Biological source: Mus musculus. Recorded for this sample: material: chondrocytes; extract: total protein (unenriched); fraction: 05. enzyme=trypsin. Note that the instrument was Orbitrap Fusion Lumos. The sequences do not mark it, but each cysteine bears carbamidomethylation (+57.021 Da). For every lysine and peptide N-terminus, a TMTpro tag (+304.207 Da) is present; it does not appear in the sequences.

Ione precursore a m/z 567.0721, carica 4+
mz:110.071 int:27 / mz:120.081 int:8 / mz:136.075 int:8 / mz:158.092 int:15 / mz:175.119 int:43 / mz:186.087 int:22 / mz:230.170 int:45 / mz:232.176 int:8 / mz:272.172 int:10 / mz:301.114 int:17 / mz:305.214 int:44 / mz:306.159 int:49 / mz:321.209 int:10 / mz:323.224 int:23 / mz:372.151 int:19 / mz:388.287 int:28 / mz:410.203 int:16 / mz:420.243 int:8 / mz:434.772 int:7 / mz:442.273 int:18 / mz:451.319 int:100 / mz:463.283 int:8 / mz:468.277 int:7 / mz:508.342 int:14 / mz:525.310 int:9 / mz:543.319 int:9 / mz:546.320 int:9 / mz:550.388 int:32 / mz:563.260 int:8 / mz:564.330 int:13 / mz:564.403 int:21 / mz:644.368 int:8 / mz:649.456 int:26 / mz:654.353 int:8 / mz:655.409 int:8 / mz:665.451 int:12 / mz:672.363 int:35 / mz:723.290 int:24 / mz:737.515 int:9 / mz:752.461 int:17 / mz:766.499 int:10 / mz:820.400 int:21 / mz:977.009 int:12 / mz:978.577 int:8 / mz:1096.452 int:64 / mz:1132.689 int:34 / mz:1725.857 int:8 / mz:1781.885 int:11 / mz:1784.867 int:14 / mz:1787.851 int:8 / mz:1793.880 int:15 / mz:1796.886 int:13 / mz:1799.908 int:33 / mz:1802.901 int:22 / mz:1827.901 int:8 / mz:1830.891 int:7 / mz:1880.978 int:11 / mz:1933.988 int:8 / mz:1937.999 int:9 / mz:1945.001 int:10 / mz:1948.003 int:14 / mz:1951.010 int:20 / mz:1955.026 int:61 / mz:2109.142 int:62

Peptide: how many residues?
Its length is 11 residues.

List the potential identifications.
KKPFECGAEMR - 99%

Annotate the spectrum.
1096.452 = y9 | 306.159 = y2 | 305.214 = cleaved tag | 175.119 = y1 | 723.290 = y6 | 158.092 = y1-NH3 | 737.515 = b1 | 563.260 = y5 | 120.081 = immonium F